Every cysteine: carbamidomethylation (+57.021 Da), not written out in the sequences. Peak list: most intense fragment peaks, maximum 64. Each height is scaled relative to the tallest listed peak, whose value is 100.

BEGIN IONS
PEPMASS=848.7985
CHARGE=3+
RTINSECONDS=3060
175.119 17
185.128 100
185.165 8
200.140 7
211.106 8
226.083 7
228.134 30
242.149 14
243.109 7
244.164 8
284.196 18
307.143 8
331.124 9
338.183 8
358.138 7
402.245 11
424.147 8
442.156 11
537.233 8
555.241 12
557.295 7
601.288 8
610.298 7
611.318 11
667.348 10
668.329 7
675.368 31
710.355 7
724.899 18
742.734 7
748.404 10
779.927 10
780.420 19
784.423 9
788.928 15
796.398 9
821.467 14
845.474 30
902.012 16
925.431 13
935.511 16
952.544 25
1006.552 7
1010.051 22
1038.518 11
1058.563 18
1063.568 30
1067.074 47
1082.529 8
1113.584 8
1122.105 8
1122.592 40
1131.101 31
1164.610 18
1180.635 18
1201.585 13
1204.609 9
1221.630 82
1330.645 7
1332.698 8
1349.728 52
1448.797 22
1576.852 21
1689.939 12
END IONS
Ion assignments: 175.119 is y1, 402.245 is y3, 821.467 is y7, 935.511 is y8, 1063.568 is y10, 1164.610 is y11, 1221.630 is y12, 611.318 is y12++, 1349.728 is y13, 675.368 is y13++, 1448.797 is y14, 724.899 is y14++, 1576.852 is y15, 788.928 is y15++, 1689.939 is y16, 845.474 is y16++, 902.012 is y17++, 952.544 is y18++, 1010.051 is y19++, 1067.074 is y20++, 1131.101 is y21++, 1180.635 is y22++, 185.128 is b2, 284.196 is b3, 1204.609 is y12-NH3, 1332.698 is y13-NH3, 779.927 is y15-H2O++, 780.420 is y15-NH3++, 1058.563 is y20-NH3++, 1122.105 is y21-H2O++, 1122.592 is y21-NH3++, 200.140 is internal VQ-CO, 228.134 is internal VQ, 242.149 is internal LQ, 243.109 is internal QN, 331.124 is internal NDT, 358.138 is internal QND
Potential peptides:
  ALVQNDTLLQVKGTGANGSFKLNR | 99%
Molecular formula: C110H186N34O35
Calculated monoisotopic mass: 2543.3820 Da
Share of listed intensity explained: 79%
From protein: Histone H1.10 (H1-10, Q92522)
Location: 95-118
Species: Homo sapiens
Measured neutral mass: 2543.374 Da
Residues whose order the peaks leave open: A1-L2, G15-A16, G18-K21, L22-N23

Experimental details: The sample was sourced from Homo sapiens. Sample conditions: clinical group: rheumatoid arthritis; material: CD14+ monocytes; method: LC-MS/MS Q Exactive. Enzyme used for proteolysis: trypsin. Acquired with HCD fragmentation.